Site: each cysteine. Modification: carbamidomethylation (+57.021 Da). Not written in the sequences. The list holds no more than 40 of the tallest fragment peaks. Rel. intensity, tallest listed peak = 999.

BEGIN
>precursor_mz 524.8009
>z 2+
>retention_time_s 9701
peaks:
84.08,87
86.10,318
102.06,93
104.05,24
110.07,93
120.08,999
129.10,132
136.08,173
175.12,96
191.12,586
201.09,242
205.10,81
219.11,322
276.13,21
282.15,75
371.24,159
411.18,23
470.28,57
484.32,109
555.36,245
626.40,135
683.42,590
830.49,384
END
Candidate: AFFGAALPVR - 0.99
Mods: none
Chemical formula: C51H77N13O11
Monoisotopic mass: 1047.5866 Da
Mass error: +0.7 ppm
Explained intensity: 80%
Bonds covered: 7 of 9
Protein match: Endoribonuclease (PP_2247, Q88KP3)
Residues: 92-101
Organism: Pseudomonas putida
Observed mass: 1047.587 Da
Stretches of unproven order: A1-F2, P8-V9
Peaks accounted for: L/I immonium at 86.10, F immonium at 120.08, y1 at 175.12, a2 at 191.12, int. FG at 205.10, b2 at 219.11, int. FGA at 276.13, y3 at 371.24, y4 at 484.32, y5 at 555.36, y6 at 626.40, y7 at 683.42, y8 at 830.49

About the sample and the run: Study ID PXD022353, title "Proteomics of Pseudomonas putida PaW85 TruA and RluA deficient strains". Species of origin: Pseudomonas putida KT2440. Sample details: strain: PaW85 (KT2440 isogenic); material: whole cells; genotype: truA deletion; medium: M9 glucose + casamino acids; time: mid-log phase. The sample was digested using trypsin. Analysis was carried out on LTQ Orbitrap XL.